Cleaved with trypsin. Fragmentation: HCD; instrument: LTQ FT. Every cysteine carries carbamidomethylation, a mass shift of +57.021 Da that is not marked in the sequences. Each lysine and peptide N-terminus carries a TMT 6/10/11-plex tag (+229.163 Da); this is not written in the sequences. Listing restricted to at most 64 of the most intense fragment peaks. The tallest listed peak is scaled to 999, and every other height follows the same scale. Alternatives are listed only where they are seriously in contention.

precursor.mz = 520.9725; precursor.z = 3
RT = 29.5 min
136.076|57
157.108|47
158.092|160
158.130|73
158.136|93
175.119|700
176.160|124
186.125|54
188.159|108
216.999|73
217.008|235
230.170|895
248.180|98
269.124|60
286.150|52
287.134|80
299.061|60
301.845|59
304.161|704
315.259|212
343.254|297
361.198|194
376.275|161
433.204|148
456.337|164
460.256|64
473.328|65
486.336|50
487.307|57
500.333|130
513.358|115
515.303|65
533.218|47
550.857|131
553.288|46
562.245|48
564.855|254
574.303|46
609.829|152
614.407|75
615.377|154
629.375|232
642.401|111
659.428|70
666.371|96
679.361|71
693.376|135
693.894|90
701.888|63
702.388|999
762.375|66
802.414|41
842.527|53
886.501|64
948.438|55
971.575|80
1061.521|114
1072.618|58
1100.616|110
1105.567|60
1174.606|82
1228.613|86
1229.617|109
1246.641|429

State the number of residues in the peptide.
9 residues.

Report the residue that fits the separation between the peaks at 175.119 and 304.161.
The step is 129.042; glutamate (E) has residue mass 129.043 and matches it.

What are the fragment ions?
175.119 is y1+, 304.161 is y2+, 433.204 is y3+, 562.245 is y4+, 460.256 is y5++, 1105.567 is y7+, 553.288 is y7++, 609.829 is y8++, 343.254 is b1+, 456.337 is b2+, 513.358 is b3+, 642.401 is b4+, 500.333 is b5++, 564.855 is b6++, 629.375 is b7++, 693.894 is b8++, 157.108 is y1-H2O+, 158.092 is y1-NH3+, 286.150 is y2-H2O+, 287.134 is y2-NH3+, 315.259 is a1+, 614.407 is a4+, 487.307 is internal EK, 230.170 is whole tag

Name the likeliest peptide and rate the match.
LLGEKEEER [0.99]

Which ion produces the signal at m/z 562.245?
The peak at m/z 562.245 is assigned to y4+, which represents the last 4 residues (EEER), charge 1+.

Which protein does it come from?
glutathione transferase (B3VDE4), residues 85 to 93.

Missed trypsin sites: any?
The count is 1, after K5.

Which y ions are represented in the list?
y1, y2, y3, y4, y5, y7 and y8.